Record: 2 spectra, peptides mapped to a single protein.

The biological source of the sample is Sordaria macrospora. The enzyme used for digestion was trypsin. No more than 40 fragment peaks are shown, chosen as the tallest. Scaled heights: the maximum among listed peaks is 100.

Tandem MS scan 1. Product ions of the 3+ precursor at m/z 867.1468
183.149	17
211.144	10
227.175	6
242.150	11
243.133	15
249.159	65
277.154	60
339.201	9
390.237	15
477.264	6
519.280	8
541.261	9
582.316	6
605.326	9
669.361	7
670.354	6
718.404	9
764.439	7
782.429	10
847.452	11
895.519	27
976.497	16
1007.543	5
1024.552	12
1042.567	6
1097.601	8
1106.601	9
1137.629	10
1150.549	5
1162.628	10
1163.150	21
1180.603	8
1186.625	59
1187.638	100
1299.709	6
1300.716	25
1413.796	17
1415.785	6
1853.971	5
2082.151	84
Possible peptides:
1. YLLEPIQSDKLLPLEEIQQTTK [high]
Fragment assignments: 1187.638 b10; 249.159 a2; 277.154 b2; 1186.625 y10; 1300.716 b11; 183.149 int PI-CO; 1413.796 b12; 976.497 y8; 390.237 b3; 243.133 int LE; 242.150 int IQ; 847.452 y7; 211.144 int PI; 718.404 y6; 605.326 y5; 541.261 int PIQSD; 339.201 int PIQ; 519.280 b4; 582.316 int PLEEI; 227.175 int LL; 1299.709 y11; 477.264 y4; 1853.971 y16-NH3

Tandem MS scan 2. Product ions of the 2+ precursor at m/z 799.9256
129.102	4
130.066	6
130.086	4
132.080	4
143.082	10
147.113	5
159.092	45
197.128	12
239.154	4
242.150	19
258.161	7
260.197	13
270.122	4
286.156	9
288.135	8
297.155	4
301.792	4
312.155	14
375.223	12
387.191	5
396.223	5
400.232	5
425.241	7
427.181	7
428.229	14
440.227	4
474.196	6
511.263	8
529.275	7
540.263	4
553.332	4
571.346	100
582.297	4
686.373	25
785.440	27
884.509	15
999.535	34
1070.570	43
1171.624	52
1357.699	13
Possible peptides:
1. AAVWTADVVDPVDLK [high]
Fragment assignments: 571.346 y5; 1171.624 y11; 159.092 imm(W); 1070.570 y10; 999.535 y9; 785.440 y7; 686.373 y6; 242.150 b3; 884.509 y8; 312.155 int VDP; 428.229 b4; 1357.699 y12; 260.197 y2; 197.128 int PV; 375.223 y3; 143.082 b2; 286.156 int VW; 288.135 int WT; 511.263 b5-H2O; 529.275 b5; 425.241 int PVDL; 427.181 int DPVD; 258.161 int VW-CO; 474.196 int WTAD; 400.232 a4; 147.113 y1; 582.297 b6-H2O; 553.332 y5-H2O; 129.102 y1-H2O; 270.122 int WT-H2O; 130.086 y1-NH3

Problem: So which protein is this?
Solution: D-arabinono-1,4-lactone oxidase (SMACR_02909, A0A8S8ZZR2).

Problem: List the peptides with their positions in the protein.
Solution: AAVWTADVVDPVDLK (258-272), YLLEPIQSDKLLPLEEIQQTTK (513-534).

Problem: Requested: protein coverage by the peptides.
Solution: That is 37 of 556 residues, so 7%.